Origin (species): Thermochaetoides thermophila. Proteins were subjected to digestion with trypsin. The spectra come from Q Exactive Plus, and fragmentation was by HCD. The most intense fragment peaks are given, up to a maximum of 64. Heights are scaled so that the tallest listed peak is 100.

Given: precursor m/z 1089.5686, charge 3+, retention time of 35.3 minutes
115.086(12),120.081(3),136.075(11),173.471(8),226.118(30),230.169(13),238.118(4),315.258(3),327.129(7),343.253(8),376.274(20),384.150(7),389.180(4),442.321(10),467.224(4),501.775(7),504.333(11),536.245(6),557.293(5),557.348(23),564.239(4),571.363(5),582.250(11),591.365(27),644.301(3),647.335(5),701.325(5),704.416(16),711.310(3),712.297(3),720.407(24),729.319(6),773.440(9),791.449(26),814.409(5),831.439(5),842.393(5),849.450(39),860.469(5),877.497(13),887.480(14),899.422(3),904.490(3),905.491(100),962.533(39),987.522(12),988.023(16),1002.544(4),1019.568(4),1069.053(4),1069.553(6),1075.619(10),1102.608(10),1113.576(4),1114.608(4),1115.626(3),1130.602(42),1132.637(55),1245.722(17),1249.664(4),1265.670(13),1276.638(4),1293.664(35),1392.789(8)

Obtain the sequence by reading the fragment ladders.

Since the precursor at m/z 1089.5686 has charge 3+, its neutral mass is 3265.684 Da.

y series, C-terminal end first, starting from the mass of water plus a proton (19.018):
y1 376.274: +357.256 = K(+229.16)
y2 504.333: +128.059 = Q
y3 591.365: +87.032 = S
y4 720.407: +129.042 = E
y5 849.450: +129.043 = E
y6 962.533: +113.083 = L/I
y7 1075.619: +113.086 = L/I
y8 1132.637: +57.018 = G
y9 1245.722: +113.085 = L/I
y10 1392.789: +147.067 = F
From the last y ion up to MH+: 1873.90 = an unread stretch

b series, read from the N-terminus, beginning at a proton (1.007):
b1 343.253: +342.246 = L/I with the terminal +229.16
b2 442.321: +99.068 = V
b3 557.348: +115.027 = D
b4 704.416: +147.068 = F
b5 791.449: +87.033 = S
b6 905.491: +114.042 = N
b7 1002.544: +97.053 = P
b8 1130.602: +128.058 = Q
b9 1293.664: +163.062 = Y

Between the cleavages of b 1293.664 and y 1392.789, by the precursor mass: 581.25 = an unread stretch

Reading, N- to C-terminus: [TMT6plex]-LVDFSNPQY<581.25>FLGLLEESQK[TMT6plex] (unresolved stretches are given as masses). Any L could be I.

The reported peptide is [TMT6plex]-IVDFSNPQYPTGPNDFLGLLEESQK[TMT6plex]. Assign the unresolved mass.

- PTGPND: calculated 581.245, observed 581.25
The peptide's calculated mass is 3265.691 Da.

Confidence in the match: high, 99%
Identified fragments: 120.08 [immonium F], 136.08 [immonium Y], 226.12 [internal-PQ], 230.17 [whole tag], 315.26 [a1+], 327.13 [internal-PND], 343.25 [b1+], 376.27 [y1+], 384.15 [internal-GPND], 389.18 [internal-PQY], 442.32 [b2+], 467.22 [internal-PTGPN], 504.33 [y2+], 557.35 [b3+], 582.25 [internal-PTGPND], 591.37 [y3+], 644.30 [internal-PQYPTG], 704.42 [b4+], 720.41 [y4+], 773.44 [b5-H2O+], 791.45 [b5+], 831.44 [y5-H2O+], 849.45 [y5+], 877.50 [a6+], 887.48 [b6-H2O+], 905.49 [b6+], 962.53 [y6+], 987.52 [y16++], 988.02 [y16++ iso1], 1002.54 [b7+], 1069.05 [y17++], 1069.55 [y17++ iso1], 1075.62 [y7+], 1102.61 [a8+], 1113.58 [b8-NH3+], 1130.60 [b8+], 1132.64 [y8+], 1245.72 [y9+], 1265.67 [a9+], 1276.64 [b9-NH3+], 1293.66 [b9+], 1392.79 [y10+]